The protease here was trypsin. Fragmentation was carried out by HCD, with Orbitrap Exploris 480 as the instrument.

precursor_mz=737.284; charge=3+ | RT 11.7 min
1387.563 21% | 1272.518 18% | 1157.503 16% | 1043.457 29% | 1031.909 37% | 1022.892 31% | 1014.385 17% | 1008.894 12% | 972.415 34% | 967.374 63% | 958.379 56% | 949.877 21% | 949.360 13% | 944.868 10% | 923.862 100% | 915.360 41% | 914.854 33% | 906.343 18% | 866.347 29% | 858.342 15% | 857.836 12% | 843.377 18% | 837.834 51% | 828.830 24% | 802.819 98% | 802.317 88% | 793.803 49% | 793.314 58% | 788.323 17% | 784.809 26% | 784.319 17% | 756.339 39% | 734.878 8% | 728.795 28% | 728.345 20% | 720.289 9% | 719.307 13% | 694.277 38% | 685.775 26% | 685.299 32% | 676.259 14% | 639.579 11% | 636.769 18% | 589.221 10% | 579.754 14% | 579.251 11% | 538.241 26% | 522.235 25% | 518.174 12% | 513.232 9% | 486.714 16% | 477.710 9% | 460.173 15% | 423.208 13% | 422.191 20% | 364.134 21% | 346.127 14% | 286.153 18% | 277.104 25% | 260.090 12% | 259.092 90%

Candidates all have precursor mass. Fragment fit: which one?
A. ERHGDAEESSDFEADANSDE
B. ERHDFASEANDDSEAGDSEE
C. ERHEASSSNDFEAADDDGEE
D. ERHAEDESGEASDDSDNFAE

Candidate B, ERHDFASEANDDSEAGDSEE.

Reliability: high
Assignments: 923.862: b17^2 | 802.819: b14^2 13C | 259.092: y2-H2O | 802.317: b14^2 | 967.374: b18^2 | 793.314: b14-H2O^2 | 958.379: b18-H2O^2 | 837.834: b15^2 | 793.803: b14-NH3^2 | 915.360: b17-NH3^2 | 756.339: b6 | 694.277: b12^2 | 1031.909: b19^2 | 972.415: b8 | 914.854: b17-H2O^2 | 685.299: b5 | 1022.892: b19-H2O^2 | 1043.457: b9 | 866.347: b16^2 | 728.795: b13-H2O^2 | 538.241: b4 | 685.775: b12-NH3^2 | 277.104: y2 | 522.235: b9^2 | 828.830: b15-H2O^2 | 364.134: y3 | 1387.563: b12 | 728.345: a6 | 422.191: b7^2 | 286.153: b2 | 843.377: b7 | 1272.518: b11 | 636.769: b11^2 | 1157.503: b10 | 486.714: b8^2 | 858.342: b16-NH3^2 13C | 579.754: b10^2 13C | 346.127: y3-H2O | 423.208: b3 | 857.836: b16-NH3^2 | 260.090: GDS internal | 518.174: y5-H2O | 579.251: b10^2 | 589.221: y6-H2O | 477.710: b8-H2O^2 | 513.232: b9-H2O^2